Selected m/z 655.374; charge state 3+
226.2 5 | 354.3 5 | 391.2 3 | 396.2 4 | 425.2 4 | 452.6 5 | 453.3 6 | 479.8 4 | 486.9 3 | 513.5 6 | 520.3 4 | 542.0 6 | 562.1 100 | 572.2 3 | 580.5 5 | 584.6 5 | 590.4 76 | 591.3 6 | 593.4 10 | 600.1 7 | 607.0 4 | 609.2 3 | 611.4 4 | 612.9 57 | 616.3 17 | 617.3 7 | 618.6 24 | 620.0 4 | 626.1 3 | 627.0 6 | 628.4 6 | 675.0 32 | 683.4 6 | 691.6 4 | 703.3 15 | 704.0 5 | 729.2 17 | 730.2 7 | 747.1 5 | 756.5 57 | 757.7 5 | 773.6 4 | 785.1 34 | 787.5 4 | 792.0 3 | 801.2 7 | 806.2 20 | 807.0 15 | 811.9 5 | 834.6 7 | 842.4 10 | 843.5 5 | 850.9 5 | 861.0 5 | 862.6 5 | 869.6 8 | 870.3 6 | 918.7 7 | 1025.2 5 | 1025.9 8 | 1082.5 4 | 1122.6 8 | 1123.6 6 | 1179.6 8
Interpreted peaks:
y10++	562.1
y13++	756.5
y16+++	612.9
y12++	675.0
y11++	618.6
y14++	806.2
b5	616.3
b6	729.2
b7	842.4
y10	1122.6
b6 isotope	730.2
b5 isotope	617.3
y16++	918.7
b4	453.3
y10 isotope	1123.6
y9++	513.5
b2	226.2
b3	354.3
b7 isotope	843.5
Match: (cam)-APQVYILPPPAEQLSRK, 0.85
Modifications: carbamidomethylation on the N-terminus
Elemental formula: C90H146N24O25
Matched intensity: 53%
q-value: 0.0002
Observed mass: 1963.100 Da

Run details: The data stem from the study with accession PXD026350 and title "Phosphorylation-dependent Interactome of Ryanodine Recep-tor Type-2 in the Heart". Biological source: Mus musculus. The sample: material: heart ventricle lysate. Digestion of the proteins employed trypsin. Precursors were fragmented using CID; instrument: LTQ Orbitrap Discovery. Fragment masses are of low resolution, good to about 0.5 m/z.